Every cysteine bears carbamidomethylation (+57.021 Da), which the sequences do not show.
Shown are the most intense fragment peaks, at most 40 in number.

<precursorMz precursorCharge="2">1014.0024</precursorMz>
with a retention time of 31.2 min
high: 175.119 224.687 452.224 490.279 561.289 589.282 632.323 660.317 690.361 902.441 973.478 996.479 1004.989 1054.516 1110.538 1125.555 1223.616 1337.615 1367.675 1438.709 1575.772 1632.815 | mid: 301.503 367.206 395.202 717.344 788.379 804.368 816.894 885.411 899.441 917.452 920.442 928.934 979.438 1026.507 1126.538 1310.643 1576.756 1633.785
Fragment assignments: 175.119 [y1 +R], 490.279 [y4 +MAL], 690.361 [y6 +AE], 902.441 [y8 +PD], 973.478 [y9 +A], 1110.538 [y10 +H], 1223.616 [y11 +L], 1310.643 [y12 +S], 1367.675 [y13 +G], 1438.709 [y14 +A], 1575.772 [y15 +H], 788.379 [y15^2], 1632.815 [y16 +G], 816.894 [y16^2], 885.411 [y17^2 +H], 928.934 [y18^2 +S], 395.202 [b4], 452.224 [b5 +G], 589.282 [b6 +H], 660.317 [b7 +A], 717.344 [b8 +G], 804.368 [b9 +S], 917.452 [b10 +L], 1054.516 [b11 +H], 1125.555 [b12 +A], 1337.615 [b14 +PD], 920.442 [y18-17^2], 899.441 [b10-18], 367.206 [a4], 561.289 [a6], 632.323 [a7], 1004.989 [precursor-18^2]
Proposed peptide: GLSHGHAGSLHAPDAEMALR, 99%
PTMs: none
Molecular formula: C85H135N29O27S
Error: +4.9 ppm
Matched intensity: 88%
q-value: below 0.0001
Precursor neutral mass: 2025.990 Da

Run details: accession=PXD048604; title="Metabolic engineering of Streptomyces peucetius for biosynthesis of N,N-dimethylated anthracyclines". Sample source (organism): Streptomyces peucetius subsp. caesius. Protease for the digest: trypsin. Instrument: Q Exactive HF (fragmentation by HCD).